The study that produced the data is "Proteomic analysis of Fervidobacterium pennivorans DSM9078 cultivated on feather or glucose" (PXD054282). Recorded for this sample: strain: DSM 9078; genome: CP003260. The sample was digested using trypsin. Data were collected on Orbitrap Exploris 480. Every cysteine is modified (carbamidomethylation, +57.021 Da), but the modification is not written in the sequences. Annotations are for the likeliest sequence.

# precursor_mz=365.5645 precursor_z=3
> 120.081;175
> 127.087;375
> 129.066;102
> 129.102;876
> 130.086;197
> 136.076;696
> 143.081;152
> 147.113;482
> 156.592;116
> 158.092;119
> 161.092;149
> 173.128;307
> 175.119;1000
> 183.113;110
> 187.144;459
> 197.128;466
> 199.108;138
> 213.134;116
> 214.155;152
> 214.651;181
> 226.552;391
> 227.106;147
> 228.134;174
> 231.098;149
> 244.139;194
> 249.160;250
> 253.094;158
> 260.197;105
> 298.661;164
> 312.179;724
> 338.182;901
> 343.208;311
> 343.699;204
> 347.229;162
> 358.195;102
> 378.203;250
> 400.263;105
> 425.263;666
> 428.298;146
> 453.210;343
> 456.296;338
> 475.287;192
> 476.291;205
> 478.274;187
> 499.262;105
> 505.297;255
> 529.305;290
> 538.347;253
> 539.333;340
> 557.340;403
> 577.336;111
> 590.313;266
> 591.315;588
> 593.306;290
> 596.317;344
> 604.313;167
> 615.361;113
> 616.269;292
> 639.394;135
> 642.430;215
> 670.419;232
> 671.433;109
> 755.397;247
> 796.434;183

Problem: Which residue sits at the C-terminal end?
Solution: R, arginine.

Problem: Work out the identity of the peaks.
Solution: y1 +R = 175.119; y2 +H = 312.179; y2++ = 156.592; y3 +I = 425.263; y3++ = 213.134; y4 +L = 538.347; y5 +T = 639.394; b2 +SR = 244.139; b3 +V = 343.208; b4 +I = 456.296; b5 +T = 557.340; b6 +L = 670.419; y1-NH3 = 158.092; b5-H2O = 539.333; a4 = 428.298; a6 = 642.430

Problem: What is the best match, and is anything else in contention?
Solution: SRVITLIHR [very high]